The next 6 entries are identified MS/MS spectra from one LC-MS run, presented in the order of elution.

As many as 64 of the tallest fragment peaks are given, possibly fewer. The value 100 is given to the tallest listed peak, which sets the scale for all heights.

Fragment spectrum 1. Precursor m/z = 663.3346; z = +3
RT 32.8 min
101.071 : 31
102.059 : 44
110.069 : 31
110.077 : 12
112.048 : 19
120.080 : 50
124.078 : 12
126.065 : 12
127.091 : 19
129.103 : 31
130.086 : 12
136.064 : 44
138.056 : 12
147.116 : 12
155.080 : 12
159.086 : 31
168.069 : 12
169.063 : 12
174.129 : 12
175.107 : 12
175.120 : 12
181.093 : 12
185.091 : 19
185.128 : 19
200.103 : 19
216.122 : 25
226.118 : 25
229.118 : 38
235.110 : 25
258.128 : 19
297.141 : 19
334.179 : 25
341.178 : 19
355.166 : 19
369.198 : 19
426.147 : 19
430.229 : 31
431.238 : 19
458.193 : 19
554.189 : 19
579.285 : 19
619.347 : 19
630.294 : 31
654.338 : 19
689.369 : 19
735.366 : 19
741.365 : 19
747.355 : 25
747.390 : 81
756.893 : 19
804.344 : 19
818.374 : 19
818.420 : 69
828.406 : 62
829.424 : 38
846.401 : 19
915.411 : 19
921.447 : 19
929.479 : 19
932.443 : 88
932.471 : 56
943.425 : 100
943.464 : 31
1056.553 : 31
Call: ARLYNEANIDSSFATSTK (prob. 90%)
Chemical formula: C85H134N24O31
Peaks accounted for: immonium F (120.080); y1-H2O (129.103); y1-NH3 (130.086); y6 (654.338); y7 (741.365); b6 (747.390); b7 (818.420); y8 (828.406); b17++ (921.447); b8 (932.471); y9 (943.425)

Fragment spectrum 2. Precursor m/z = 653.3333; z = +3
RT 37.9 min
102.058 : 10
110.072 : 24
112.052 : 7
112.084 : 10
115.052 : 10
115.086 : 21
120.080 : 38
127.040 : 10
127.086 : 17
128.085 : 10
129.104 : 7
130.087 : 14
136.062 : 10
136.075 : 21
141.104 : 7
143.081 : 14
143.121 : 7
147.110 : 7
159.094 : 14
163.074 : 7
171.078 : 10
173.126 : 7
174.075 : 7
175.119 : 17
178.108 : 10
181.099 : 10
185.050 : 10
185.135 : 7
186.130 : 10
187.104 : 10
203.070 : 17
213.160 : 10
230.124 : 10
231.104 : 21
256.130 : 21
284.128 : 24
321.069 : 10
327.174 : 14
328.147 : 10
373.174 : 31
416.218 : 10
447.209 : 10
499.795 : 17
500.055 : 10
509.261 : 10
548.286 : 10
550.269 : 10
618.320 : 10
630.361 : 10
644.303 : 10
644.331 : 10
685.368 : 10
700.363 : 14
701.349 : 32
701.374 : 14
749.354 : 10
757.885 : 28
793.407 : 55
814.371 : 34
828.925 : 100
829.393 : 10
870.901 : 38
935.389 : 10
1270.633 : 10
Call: DSVAALNGPTWEVETGRR (prob. 90%)
Chemical formula: C83H132N26O29
Peaks accounted for: immonium W (159.094); y1 (175.119); b2 (203.070); GPT internal (256.130); b3-H2O (284.128); b4 (373.174); y5 (618.320); y11++ (644.331); y6-NH3 (700.363); y12++ (701.349); y13++ (757.885); y14++ (793.407); y15++ (828.925); y11-NH3 (1270.633)

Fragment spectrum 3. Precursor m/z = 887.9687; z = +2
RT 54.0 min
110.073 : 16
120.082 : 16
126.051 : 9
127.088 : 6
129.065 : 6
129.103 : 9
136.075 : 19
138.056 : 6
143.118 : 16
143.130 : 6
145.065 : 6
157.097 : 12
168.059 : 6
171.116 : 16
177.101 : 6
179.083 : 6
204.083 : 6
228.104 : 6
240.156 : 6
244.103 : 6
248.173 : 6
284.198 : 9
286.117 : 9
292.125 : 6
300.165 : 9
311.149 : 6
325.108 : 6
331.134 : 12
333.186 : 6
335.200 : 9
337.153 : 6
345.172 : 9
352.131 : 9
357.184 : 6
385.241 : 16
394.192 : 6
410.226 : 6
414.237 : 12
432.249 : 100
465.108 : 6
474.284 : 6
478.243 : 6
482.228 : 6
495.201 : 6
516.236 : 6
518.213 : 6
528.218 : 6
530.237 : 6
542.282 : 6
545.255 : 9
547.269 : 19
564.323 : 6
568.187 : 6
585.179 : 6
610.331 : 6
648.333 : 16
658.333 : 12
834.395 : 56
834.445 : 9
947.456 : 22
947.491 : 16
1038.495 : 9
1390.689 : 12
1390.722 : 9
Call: GILTSDQLLWTDPSTK (prob. 90%)
Chemical formula: C79H127N19O27
Peaks accounted for: y1-H2O (129.103); a2 (143.118); b3 (284.198); b4 (385.241); y4-H2O (414.237); y4 (432.249); y5-NH3 (530.237); y5 (547.269); y7 (834.395); y8 (947.491); y12 (1390.689)

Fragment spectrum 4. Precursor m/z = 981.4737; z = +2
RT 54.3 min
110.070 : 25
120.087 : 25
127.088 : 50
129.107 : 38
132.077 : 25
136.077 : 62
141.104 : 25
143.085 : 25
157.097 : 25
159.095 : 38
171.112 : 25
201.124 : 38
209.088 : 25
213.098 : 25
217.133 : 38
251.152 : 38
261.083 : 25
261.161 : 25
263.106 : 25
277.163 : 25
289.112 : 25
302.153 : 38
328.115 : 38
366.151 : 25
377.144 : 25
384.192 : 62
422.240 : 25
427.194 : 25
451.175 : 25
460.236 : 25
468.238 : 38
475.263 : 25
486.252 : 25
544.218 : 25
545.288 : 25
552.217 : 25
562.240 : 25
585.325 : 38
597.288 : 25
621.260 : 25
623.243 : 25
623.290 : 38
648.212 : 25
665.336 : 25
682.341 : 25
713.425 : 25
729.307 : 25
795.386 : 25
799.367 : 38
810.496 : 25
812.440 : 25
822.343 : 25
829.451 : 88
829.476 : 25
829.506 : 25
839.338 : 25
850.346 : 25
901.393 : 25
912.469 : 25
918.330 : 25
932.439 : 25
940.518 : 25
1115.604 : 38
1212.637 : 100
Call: LGMFDGEPSAQPFGNLGPK (prob. 90%)
Chemical formula: C88H132N22O27S
Peaks accounted for: b2 (171.112); b3 (302.153); y6 (585.325); b6 (621.260); y8-NH3 (812.440); y8 (829.451); y11 (1115.604); y12 (1212.637)

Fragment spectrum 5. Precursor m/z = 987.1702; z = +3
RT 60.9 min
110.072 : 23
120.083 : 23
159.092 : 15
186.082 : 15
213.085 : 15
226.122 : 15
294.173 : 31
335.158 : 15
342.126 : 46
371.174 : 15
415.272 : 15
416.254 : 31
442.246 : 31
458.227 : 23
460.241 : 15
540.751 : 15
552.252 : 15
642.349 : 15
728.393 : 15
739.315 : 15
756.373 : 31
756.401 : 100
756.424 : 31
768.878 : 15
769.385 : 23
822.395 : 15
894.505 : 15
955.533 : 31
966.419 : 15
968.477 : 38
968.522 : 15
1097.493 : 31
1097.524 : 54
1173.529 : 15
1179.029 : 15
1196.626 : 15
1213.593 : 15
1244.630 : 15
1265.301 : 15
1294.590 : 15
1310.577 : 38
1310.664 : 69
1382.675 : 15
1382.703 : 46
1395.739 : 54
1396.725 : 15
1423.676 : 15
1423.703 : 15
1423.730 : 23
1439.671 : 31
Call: RDGLISNPDEVNLPGPDQSITSAFAAFK (prob. 90%)
Chemical formula: C130H203N35O44
Peaks accounted for: immonium F (120.083); b4 (442.246); b10-NH3++ (540.751); b6 (642.349); b7 (756.401); y15++ (768.878); y15++ isotope (769.385); y9 (955.533); b9 (968.477); b10 (1097.524); y13 (1382.703); b13 (1423.730)

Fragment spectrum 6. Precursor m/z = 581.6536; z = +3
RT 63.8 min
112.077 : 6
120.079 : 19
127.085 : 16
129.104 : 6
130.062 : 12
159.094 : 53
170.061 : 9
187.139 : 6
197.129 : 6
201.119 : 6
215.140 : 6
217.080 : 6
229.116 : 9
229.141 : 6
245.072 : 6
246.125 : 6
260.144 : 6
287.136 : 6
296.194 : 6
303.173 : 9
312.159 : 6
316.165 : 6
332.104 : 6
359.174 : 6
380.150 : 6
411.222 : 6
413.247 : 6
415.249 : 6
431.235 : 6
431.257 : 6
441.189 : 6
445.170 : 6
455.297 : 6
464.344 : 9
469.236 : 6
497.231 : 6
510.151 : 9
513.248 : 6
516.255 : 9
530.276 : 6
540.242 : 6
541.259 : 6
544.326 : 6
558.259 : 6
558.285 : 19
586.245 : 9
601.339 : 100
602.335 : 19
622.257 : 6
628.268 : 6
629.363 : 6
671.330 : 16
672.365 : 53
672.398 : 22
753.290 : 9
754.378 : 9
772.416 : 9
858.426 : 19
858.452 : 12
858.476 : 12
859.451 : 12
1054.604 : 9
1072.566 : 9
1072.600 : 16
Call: LDESLLITWAGIQQR (prob. 99%)
Chemical formula: C78H127N21O24
Peaks accounted for: immonium W (159.094); b2 (229.116); y2 (303.173); y3 (431.235); a5 (530.276); y4 (544.326); b5 (558.285); y5 (601.339); y6 (672.365); y7 (858.452); y7 isotope (859.451); y9 (1072.600)

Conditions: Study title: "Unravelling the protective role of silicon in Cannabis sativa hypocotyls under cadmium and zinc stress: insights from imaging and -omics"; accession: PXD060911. Species sampled: Cannabis sativa. The study asks how cadmium and zinc stress affect bast fibre formation in young hemp hypocotyls, and whether silicon protects against them. Plants were grown as control, silicon alone, cadmium, cadmium plus silicon, zinc, and zinc plus silicon, with 4 biological replicates each. Hypocotyl cell wall proteins were extracted in fractions and analysed by proteomics alongside microscopy. Sample conditions: material: hypocotyl; treatment: control. Proteins were digested with trypsin. Instrument used: TripleTOF 6600. Fragmentation used: CID.